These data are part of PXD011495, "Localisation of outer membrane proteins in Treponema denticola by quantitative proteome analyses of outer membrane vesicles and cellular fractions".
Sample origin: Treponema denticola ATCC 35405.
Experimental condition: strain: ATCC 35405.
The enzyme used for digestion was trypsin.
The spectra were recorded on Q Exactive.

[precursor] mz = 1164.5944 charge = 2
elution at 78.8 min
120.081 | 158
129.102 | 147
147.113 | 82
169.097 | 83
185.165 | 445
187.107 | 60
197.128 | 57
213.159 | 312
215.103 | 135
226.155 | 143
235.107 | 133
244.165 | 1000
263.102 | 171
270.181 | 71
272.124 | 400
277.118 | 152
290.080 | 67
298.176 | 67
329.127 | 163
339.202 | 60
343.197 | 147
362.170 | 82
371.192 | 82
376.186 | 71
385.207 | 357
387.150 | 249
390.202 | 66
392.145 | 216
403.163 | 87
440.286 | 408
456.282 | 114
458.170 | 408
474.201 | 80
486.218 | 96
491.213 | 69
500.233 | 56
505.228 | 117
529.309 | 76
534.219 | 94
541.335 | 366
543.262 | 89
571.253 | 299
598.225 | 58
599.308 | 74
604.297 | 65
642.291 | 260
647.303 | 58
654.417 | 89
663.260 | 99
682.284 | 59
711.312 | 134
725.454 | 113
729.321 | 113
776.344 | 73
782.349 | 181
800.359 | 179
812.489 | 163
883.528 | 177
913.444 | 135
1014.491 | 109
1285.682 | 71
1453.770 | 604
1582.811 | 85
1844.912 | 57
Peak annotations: 147.113 is y1 +K, 244.165 is y2 +P, 440.286 is y4 +PV, 541.335 is y5 +T, 654.417 is y6 +I, 725.454 is y7 +A, 812.489 is y8 +S, 883.528 is y9 +A, 1285.682 is y12 +C(+57.02)EI, 1453.770 is y14 +PA, 1582.811 is y15 +E, 1844.912 is y17 +DF, 213.159 is b2 +LV, 270.181 is b3 +G, 385.207 is b4 +D, 599.308 is b6 +VD, 129.102 is y1-H2O, 226.155 is y2-H2O, 185.165 is a2, 169.097 is internal-PA, 187.107 is internal-DV-CO, 197.128 is internal-PV, 215.103 is internal-DV, 235.107 is internal-DF-CO, 263.102 is internal-DF, 272.124 is internal-VGD, 277.118 is internal-FE, 290.080 is internal-C(+57.02)E, 298.176 is internal-TPV, 329.127 is internal-PAC(+57.02), 343.197 is internal-IASA, 362.170 is internal-VDF, 371.192 is internal-VGDV, 387.150 is internal-GDVD, 392.145 is internal-DFE, 403.163 is internal-C(+57.02)EI, 458.170 is internal-EPAC(+57.02), 474.201 is internal-AC(+57.02)EI, 491.213 is internal-VDFE, 571.253 is internal-PAC(+57.02)EI, 642.291 is internal-PAC(+57.02)EIA, 120.081 is imm(F)
Top hit: LVGDVDFEPAC(+57.02)EIASAITPVPK (99%)
Mods: carbamidomethylation on C11
Molecular formula: C104H166N24O34S
Intensity explained: 80%
Bond coverage: 16 of 21
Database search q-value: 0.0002
From protein: Bifunctional protein FolD (folD, Q73RS2)
Species: Treponema denticola
Neutral mass: 2327.174 Da
Order taken from the database: L1-V2, P9-A10, C11-I13, P19-V20